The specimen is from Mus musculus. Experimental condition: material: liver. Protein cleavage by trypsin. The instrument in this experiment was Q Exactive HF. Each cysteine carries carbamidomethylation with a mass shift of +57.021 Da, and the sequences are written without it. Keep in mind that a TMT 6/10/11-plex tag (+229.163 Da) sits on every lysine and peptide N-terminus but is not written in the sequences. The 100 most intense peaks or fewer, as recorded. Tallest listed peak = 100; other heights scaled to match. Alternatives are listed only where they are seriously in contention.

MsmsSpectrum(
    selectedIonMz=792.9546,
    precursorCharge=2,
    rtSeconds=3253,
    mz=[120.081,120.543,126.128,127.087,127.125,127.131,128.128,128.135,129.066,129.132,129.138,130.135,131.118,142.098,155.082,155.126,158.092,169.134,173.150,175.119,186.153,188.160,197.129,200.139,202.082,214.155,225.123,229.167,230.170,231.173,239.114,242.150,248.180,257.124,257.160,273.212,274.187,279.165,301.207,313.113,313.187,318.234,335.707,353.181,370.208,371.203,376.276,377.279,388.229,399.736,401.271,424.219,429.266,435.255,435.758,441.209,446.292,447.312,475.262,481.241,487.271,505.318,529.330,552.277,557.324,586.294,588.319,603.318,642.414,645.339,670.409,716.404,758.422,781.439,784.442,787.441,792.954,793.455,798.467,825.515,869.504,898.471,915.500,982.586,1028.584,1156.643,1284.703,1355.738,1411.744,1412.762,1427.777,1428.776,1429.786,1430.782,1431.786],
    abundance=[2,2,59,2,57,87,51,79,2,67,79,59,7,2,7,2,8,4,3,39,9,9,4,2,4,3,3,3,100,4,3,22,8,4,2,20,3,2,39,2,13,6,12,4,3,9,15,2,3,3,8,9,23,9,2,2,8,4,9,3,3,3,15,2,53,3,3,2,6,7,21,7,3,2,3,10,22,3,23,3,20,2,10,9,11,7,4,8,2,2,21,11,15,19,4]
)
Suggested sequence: AQQIQALQSNVR
Reliability: 0.99
Other contenders: -
Mods: only the fixed ones
Molecular formula: C64[13C]4H118N21[15N]O21
Explained intensity: 81%
Organism: Mus musculus
Residues the ladder does not order: none
Peaks accounted for: tag reporter at 126.13, tag reporter at 127.13, tag reporter at 127.13, tag reporter at 128.13, tag reporter at 128.14, tag reporter at 129.13, tag reporter at 129.14, tag reporter at 130.14, y1-NH3 at 158.09, y1 at 175.12, internal-SN at 202.08, internal-QI-CO at 214.16, cleaved tag at 230.17, cleaved tag isotope at 231.17, internal-QI at 242.15, internal-QQ at 257.12, y2-NH3 at 257.16, a1 at 273.21, y2 at 274.19, b1 at 301.21, internal-IQA at 313.19, internal-QQI at 370.21, y3-NH3 at 371.20, y3 at 388.23, a2 at 401.27, b2 at 429.27, y4 at 475.26, a3 at 529.33, b3 at 557.32, y5-NH3 at 586.29, y5 at 603.32, a4 at 642.41, b4 at 670.41, y6 at 716.40, b5-NH3 at 781.44, prec-NH3^2+ at 784.44, y7 at 787.44, prec^2+ at 792.95, prec^2+ isotope at 793.46, b5 at 798.47, b6 at 869.50, y8-NH3 at 898.47, y8 at 915.50, b7 at 982.59, y9 at 1028.58, y10 at 1156.64, y11 at 1284.70